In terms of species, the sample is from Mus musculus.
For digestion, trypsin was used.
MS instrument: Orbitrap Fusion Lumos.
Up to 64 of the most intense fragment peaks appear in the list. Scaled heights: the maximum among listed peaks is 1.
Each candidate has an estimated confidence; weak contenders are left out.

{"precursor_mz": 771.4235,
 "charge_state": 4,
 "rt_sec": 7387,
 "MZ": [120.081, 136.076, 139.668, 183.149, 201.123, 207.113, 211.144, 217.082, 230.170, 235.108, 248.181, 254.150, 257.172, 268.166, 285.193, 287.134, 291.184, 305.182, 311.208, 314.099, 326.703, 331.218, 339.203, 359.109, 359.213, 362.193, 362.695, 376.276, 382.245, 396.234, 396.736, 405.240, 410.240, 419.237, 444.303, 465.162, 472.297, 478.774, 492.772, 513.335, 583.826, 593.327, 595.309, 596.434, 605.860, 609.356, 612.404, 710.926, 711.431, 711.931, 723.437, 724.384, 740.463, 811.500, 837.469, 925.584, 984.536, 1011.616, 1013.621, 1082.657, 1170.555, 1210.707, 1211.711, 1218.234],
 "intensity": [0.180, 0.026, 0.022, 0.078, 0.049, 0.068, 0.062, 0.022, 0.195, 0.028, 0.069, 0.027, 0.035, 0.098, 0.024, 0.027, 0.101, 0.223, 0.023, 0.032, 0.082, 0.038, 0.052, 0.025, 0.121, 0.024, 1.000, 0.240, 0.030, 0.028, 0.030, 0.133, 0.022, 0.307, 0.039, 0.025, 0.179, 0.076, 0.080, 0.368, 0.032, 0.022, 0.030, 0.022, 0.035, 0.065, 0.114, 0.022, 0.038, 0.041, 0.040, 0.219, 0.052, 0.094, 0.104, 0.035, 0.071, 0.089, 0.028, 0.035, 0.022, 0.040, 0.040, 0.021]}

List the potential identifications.
1) [+229.1629]-EIHDLFLSFDDTPLGAASLAQVHK[+229.1629] (confidence 0.99)

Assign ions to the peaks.
imm F 120.081, internal-PL-CO 183.149, internal-LS 201.123, internal-SF-CO 207.113, internal-PL 211.144, internal-DT 217.082, whole tag 230.170, internal-SF 235.108, y2++ 257.172, internal-PLG 268.166, internal-GAAS 287.134, b3++ 305.182, a1 331.218, internal-PLGA 339.203, b1 359.213, b4++ 362.695, y1 376.276, internal-PLGAA 410.240, b5++ 419.237, a2 444.303, internal-SFDD 465.162, b2 472.297, b6++ 492.772, y2 513.335, b8-H2O++ 583.826, y10++ 605.860, b3 609.356, y3 612.404, y12++ 710.926, y4-NH3 723.437, b4 724.384, y4 740.463, y5 811.500, b5 837.469, b6 984.536, y7 1011.616, y8 1082.657, y10 1210.707, y10 13C 1211.711

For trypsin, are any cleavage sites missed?
No missed cleavages.